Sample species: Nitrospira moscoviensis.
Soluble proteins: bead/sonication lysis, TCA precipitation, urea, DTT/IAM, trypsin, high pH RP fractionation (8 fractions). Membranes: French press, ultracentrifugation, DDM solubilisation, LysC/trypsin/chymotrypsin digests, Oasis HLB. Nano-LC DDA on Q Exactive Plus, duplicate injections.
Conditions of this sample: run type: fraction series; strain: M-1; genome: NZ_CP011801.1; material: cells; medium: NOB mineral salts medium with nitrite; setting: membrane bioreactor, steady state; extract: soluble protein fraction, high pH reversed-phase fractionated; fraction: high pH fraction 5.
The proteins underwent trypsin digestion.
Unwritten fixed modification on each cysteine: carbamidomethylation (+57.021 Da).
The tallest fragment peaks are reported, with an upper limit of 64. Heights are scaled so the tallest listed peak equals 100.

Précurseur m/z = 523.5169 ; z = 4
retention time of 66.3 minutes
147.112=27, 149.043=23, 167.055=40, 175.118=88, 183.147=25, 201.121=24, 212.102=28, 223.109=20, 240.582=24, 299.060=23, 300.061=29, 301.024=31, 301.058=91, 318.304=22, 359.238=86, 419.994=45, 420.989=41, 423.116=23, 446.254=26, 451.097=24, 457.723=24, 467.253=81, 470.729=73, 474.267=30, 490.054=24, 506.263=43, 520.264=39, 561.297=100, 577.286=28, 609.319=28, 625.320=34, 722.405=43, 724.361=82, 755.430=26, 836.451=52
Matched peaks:
561.297  y5
175.118  y1
359.238  y3
724.361  y6
470.729  b8++
520.264  b9++
474.267  y4
577.286  b10++
Best hit: KMIDHLSDVNLTYSDLAR
Certainty: 0.99
Elemental formula: C90H147N25O30S
Calculated mass: 2090.0466 Da
Mass error: -3.9 ppm
Matched intensity: 36%
Bond coverage: 8 of 17
Source protein: UDP-N-acetylglucosamine 2-epimerase (NITMOv2_3487, A0A0K2GG94)
Measured neutral mass: 2090.038 Da
Residues whose order the peaks leave open: K1-D8, L11-T12, L16-A17